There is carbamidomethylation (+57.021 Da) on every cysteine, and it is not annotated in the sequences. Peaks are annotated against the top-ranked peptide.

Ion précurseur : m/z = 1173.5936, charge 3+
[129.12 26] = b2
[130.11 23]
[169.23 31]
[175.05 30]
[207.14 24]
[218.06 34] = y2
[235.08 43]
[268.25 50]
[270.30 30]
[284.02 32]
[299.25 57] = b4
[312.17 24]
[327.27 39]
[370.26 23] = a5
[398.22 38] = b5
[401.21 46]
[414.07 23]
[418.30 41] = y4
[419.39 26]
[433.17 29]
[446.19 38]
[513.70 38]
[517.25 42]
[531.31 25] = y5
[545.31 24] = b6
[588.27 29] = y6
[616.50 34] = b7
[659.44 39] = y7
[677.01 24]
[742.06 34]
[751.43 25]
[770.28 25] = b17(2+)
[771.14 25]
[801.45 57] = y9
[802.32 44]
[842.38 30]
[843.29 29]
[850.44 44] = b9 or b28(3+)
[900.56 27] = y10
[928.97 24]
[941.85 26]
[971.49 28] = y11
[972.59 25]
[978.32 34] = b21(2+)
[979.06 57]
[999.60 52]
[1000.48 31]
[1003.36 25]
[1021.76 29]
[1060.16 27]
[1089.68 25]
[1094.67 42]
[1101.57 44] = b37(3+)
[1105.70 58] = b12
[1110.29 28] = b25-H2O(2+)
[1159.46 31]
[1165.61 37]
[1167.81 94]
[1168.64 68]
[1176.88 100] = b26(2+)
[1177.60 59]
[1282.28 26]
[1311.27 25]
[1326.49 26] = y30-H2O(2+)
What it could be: {"AGVAVFAPHPGTAPGAHETEGAGPGDPVAVAAAGLAEAK": "secure, 99%"}
Calculated mass: 3517.7590 Da; Precursor error: -0.0 ppm; Matched intensity: 36%; Backbone bonds with an ion: 17 of 38; Order not shown by the fragments: A1-G2, V3-A4, P8-T12, A13-H17, E18-G21, A22-D26, P27-V28, A36-E37, A38-K39

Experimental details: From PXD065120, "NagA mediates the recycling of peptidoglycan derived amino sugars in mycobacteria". Sample source (organism): Mycolicibacterium smegmatis. Conditions of this sample: material: whole cells; medium: Middlebrook 7H9; time: mid-exponential phase (OD600 0.8); genotype: nagA deletion mutant. Proteins were digested with trypsin. Acquired on Orbitrap Fusion. Fragments were measured at unit resolution, so match them within 0.5 m/z.